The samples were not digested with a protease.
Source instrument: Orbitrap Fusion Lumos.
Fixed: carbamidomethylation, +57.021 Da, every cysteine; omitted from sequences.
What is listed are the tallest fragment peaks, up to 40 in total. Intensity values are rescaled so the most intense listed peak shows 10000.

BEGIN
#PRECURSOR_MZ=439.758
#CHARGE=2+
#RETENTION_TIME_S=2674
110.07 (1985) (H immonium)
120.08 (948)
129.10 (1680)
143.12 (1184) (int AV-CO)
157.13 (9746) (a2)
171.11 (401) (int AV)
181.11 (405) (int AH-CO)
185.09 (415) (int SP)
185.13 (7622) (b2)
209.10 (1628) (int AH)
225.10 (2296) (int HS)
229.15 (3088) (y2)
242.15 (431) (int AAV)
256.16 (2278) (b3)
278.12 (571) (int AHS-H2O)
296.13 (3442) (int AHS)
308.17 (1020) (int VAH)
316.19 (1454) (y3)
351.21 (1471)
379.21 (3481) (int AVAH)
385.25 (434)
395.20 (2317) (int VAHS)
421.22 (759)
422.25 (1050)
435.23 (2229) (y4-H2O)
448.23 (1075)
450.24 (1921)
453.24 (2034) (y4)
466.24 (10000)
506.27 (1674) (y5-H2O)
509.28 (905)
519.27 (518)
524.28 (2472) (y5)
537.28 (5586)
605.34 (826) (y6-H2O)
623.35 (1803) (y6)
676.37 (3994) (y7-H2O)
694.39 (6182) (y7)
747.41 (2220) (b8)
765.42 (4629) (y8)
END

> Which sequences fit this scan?
LAAVAHSPL
Match confidence: 99%

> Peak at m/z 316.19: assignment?
m/z 316.19 is y3: the last 3 residues (SPL), charge 1+.

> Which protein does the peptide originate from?
Helicase MOV-10 (MOV10, Q9HCE1, Homo sapiens), residues 238 to 246.